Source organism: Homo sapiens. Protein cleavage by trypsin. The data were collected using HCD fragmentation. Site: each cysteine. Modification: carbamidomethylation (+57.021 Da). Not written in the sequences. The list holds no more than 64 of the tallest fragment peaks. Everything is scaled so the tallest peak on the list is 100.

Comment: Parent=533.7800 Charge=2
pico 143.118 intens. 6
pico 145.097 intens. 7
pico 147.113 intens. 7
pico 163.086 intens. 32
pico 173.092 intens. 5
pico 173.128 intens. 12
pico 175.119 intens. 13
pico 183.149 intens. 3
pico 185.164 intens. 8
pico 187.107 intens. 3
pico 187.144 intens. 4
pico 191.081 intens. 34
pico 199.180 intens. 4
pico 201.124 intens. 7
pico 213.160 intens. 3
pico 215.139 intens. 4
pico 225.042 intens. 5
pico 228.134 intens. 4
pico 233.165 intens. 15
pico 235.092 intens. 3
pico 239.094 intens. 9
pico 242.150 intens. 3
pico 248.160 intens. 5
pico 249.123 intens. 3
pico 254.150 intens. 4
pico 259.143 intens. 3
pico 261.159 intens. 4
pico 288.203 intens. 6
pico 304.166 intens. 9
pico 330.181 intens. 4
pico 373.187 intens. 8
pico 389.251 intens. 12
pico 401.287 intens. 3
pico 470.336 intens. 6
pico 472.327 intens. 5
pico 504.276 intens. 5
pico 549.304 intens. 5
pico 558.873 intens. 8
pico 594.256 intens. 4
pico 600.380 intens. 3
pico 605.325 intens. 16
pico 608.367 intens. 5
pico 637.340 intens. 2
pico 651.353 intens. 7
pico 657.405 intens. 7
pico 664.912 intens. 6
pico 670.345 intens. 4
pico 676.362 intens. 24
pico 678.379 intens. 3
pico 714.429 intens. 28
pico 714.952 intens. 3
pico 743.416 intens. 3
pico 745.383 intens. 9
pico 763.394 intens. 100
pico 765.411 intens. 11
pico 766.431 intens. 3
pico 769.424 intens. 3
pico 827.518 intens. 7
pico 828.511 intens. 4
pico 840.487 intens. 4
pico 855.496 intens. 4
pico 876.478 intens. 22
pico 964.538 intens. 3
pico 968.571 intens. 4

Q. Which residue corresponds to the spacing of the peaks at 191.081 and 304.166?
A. A difference of 113.085 is observed; it matches leucine or isoleucine (L/I), residue mass 113.084.

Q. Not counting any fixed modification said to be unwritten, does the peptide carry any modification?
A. Yes (carbamylation on the N-terminus).

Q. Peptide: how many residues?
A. Its length is 9 residues.

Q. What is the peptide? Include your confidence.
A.
1. [+43.0058]-FISATDTIR - 99%

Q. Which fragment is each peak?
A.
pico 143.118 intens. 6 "none"
pico 145.097 intens. 7 "internal-AT-CO"
pico 147.113 intens. 7 "none"
pico 163.086 intens. 32 "a1"
pico 173.092 intens. 5 "internal-AT"
pico 173.128 intens. 12 "internal-IS-CO"
pico 175.119 intens. 13 "y1"
pico 183.149 intens. 3 "none"
pico 185.164 intens. 8 "none"
pico 187.107 intens. 3 "none"
pico 187.144 intens. 4 "internal-TI-CO"
pico 191.081 intens. 34 "b1"
pico 199.180 intens. 4 "none"
pico 201.124 intens. 7 "internal-IS"
pico 213.160 intens. 3 "none"
pico 215.139 intens. 4 "internal-TI"
pico 225.042 intens. 5 "none"
pico 228.134 intens. 4 "none"
pico 233.165 intens. 15 "none"
pico 235.092 intens. 3 "none"
pico 239.094 intens. 9 "none"
pico 242.150 intens. 3 "none"
pico 248.160 intens. 5 "none"
pico 249.123 intens. 3 "none"
pico 254.150 intens. 4 "none"
pico 259.143 intens. 3 "none"
pico 261.159 intens. 4 "none"
pico 288.203 intens. 6 "y2"
pico 304.166 intens. 9 "b2"
pico 330.181 intens. 4 "none"
pico 373.187 intens. 8 "b3-H2O"
pico 389.251 intens. 12 "y3"
pico 401.287 intens. 3 "none"
pico 470.336 intens. 6 "none"
pico 472.327 intens. 5 "none"
pico 504.276 intens. 5 "y4"
pico 549.304 intens. 5 "none"
pico 558.873 intens. 8 "none"
pico 594.256 intens. 4 "none"
pico 600.380 intens. 3 "none"
pico 605.325 intens. 16 "y5"
pico 608.367 intens. 5 "none"
pico 637.340 intens. 2 "none"
pico 651.353 intens. 7 "none"
pico 657.405 intens. 7 "none"
pico 664.912 intens. 6 "none"
pico 670.345 intens. 4 "none"
pico 676.362 intens. 24 "y6"
pico 678.379 intens. 3 "none"
pico 714.429 intens. 28 "none"
pico 714.952 intens. 3 "none"
pico 743.416 intens. 3 "none"
pico 745.383 intens. 9 "y7-H2O"
pico 763.394 intens. 100 "y7"
pico 765.411 intens. 11 "none"
pico 766.431 intens. 3 "none"
pico 769.424 intens. 3 "none"
pico 827.518 intens. 7 "none"
pico 828.511 intens. 4 "none"
pico 840.487 intens. 4 "none"
pico 855.496 intens. 4 "none"
pico 876.478 intens. 22 "y8"
pico 964.538 intens. 3 "none"
pico 968.571 intens. 4 "none"

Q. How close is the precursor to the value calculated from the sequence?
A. m/z calculated: 533.7800. Resulting error: 0.0 ppm.

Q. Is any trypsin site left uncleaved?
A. None.